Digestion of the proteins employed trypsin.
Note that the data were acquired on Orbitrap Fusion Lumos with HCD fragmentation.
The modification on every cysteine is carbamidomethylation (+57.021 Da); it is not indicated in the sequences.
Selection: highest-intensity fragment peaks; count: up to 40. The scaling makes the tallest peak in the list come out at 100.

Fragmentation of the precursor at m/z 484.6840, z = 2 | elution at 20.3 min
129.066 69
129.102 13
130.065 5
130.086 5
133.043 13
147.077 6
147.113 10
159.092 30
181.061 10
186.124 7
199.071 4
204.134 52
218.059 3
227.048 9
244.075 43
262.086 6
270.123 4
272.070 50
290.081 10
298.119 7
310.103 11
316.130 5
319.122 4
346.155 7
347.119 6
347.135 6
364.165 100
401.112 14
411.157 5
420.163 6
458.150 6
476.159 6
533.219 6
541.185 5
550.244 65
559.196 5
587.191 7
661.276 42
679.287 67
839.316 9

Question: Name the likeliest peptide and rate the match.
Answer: ECEWCGK (confidence 0.99)

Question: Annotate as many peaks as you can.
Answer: 364.165 (y3); 679.287 (y5); 550.244 (y4); 204.134 (y2); 272.070 (b2-H2O); 661.276 (y5-H2O); 159.092 (imm W); 401.112 (b3-H2O); 129.102 (y1-H2O); 133.043 (imm C(cam)); 147.113 (y1); 290.081 (b2); 839.316 (y6); 298.119 (internal EW-H2O); 587.191 (b4-H2O); 346.155 (y3-H2O); 186.124 (y2-H2O); 347.119 (internal WC); 262.086 (a2); 458.150 (internal CEW-H2O); 347.135 (y3-NH3); 476.159 (internal CEW); 420.163 (y6++); 533.219 (y4-NH3); 130.086 (y1-NH3); 411.157 (y6-H2O++); 316.130 (internal EW); 319.122 (internal WC-CO); 218.059 (internal CG)

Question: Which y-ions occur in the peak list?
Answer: y1, y2, y3, y4, y5 and y6.

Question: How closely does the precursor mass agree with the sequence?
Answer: The calculated m/z is 484.6837, so the error is +0.7 ppm.

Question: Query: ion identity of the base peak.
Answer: m/z: 364.165 | Ion: y3 | Description: the last 3 residues (CGK), charge 1+

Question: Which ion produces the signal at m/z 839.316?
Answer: m/z 839.316 is identified as y6, representing the last 6 residues (CEWCGK), charge 1+.